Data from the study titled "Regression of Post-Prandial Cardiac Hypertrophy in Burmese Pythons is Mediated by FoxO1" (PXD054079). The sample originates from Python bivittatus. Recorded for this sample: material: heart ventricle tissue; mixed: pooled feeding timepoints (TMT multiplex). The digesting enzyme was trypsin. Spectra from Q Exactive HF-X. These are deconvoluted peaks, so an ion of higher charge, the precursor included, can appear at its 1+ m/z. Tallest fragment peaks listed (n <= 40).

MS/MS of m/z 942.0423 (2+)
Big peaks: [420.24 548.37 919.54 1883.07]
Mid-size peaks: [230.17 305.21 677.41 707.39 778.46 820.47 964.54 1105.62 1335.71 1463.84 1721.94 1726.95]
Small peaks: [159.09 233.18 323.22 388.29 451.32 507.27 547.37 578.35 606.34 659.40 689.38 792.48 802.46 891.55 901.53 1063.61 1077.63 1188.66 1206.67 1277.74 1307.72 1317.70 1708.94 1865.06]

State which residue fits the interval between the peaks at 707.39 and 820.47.
Spacing 113.08 -> leucine or isoleucine (L/I), residue mass 113.08.

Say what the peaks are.
451.32 [y1], 548.37 [y2], 677.41 [y3], 778.46 [y4], 964.54 [y5], 1063.61 [y6], 1277.74 [y8], 1463.84 [y10], 420.24 [b1], 507.27 [b2], 606.34 [b3], 707.39 [b4], 820.47 [b5], 919.54 [b6], 1105.62 [b7], 1206.67 [b8], 1335.71 [b9], 659.40 [y3-H2O], 689.38 [b4-H2O], 802.46 [b5-H2O], 901.53 [b6-H2O], 1188.66 [b8-H2O], 1317.70 [b9-H2O], 578.35 [a3], 792.48 [a5], 891.55 [a6], 1077.63 [a7], 1307.72 [a9], 1883.07 [prec], 159.09 [immonium W], 305.21 [cleaved tag]

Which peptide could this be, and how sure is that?
1) [TMTpro]-N[Deamidated]SVTLVWTEPK[TMTpro]: confident